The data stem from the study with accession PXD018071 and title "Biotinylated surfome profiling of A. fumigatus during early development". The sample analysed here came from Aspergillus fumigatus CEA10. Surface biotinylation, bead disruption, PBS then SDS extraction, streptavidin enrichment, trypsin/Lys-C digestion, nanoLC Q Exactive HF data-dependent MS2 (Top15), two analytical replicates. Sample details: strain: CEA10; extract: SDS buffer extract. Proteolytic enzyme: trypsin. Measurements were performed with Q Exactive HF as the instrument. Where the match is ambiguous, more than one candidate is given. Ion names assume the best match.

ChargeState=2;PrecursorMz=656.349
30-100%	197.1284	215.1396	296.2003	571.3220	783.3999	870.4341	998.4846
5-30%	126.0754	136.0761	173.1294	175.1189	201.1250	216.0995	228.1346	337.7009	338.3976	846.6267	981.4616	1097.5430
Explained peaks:
175.1189 y_1 +R
571.3220 y_5
783.3999 y_7 +PD
870.4341 y_8 +S
998.4846 y_9 +Q
1097.5430 y_10 +V
215.1396 b_2 +LT
981.4616 y_9-NH3
197.1284 b_2-H2O
296.2003 b_3-H2O
173.1294 internal TV-CO
201.1250 internal TV
216.0995 internal QS
228.1346 internal VQ
Shortlist:
- LTVQSPDGPIER	confident
Molecular formula: C56H94N16O20 | Theoretical neutral mass: 1310.6830 Da | From protein: Elongation factor 1-alpha (SUP35, A0A8H4ID25) | Organism: Aspergillus fumigatus | Stretches of unproven order: L1-T2, P6-D7, G8-E11